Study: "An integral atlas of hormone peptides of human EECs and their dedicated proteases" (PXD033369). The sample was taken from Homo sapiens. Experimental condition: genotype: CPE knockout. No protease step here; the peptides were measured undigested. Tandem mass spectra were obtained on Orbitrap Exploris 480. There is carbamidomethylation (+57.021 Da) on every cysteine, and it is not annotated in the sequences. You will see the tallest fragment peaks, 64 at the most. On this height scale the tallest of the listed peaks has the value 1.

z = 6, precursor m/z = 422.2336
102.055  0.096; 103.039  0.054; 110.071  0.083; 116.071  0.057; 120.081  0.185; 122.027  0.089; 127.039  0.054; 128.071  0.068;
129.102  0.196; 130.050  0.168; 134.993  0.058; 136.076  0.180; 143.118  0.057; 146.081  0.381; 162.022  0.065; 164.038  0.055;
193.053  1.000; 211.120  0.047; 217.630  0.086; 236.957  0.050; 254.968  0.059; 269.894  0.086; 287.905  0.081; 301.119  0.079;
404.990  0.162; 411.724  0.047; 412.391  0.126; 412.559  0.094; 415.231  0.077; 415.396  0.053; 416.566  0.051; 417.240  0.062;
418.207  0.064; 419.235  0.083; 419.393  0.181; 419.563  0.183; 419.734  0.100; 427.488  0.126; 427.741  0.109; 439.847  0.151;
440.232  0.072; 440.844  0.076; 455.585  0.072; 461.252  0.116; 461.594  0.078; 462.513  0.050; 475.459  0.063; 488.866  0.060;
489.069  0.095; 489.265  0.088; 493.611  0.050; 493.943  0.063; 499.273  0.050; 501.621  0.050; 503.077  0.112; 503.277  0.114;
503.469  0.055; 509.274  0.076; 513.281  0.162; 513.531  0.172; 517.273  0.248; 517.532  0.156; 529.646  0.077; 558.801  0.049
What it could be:
  ARAYGFRGPGPQLRRGWRPSSR 0.60
Precursor neutral mass: 2527.358 Da
Identified fragments: 120.08 immonium F; 136.08 immonium Y; 211.12 b2-NH3; 411.72 b7²⁺; 419.24 parent-H2O⁶⁺; 419.39 parent-NH3⁶⁺; 419.56 parent-NH3⁶⁺ 13C; 419.73 parent-NH3⁶⁺ 13C2; 440.23 b8²⁺; 517.27 b10²⁺